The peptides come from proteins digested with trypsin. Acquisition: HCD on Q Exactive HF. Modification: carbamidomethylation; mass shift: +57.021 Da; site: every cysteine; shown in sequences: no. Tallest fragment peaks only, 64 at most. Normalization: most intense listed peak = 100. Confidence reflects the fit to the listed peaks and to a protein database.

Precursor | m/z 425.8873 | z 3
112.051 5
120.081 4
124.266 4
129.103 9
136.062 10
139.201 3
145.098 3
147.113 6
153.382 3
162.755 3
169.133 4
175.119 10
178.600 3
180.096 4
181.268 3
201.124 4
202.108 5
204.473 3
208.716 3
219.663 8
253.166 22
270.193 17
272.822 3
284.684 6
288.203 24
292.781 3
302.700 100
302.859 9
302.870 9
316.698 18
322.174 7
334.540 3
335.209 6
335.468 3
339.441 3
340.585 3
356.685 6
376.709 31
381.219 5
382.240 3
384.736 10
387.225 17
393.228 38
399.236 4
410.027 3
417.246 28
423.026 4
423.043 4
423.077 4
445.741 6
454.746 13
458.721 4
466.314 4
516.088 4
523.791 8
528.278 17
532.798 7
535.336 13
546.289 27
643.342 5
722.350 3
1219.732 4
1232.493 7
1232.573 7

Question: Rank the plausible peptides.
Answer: {"LRPVS[Phospho]PEEIR": 0.99}

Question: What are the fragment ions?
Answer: y1 = 175.119, y2 = 288.203, y3 = 417.246, y4 = 546.289, y5 = 643.342, y5++ = 322.174, b2 = 270.193, b4 = 466.314, y3-H2O = 399.236, y4-H2O = 528.278, y8-H3PO4++ = 454.746, y9-H3PO4++ = 532.798, b2-NH3 = 253.166, b5-H3PO4 = 535.336, b6-H3PO4++ = 316.698, b6-H2O++ = 356.685, b7-H3PO4++ = 381.219, b8-H3PO4++ = 445.741, prec-H3PO4+++ = 393.228

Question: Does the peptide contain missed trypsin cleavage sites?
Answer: Count: 0.

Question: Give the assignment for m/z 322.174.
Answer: The peak at m/z 322.174 is y5++: the last 5 residues (PEEIR), charge 2+.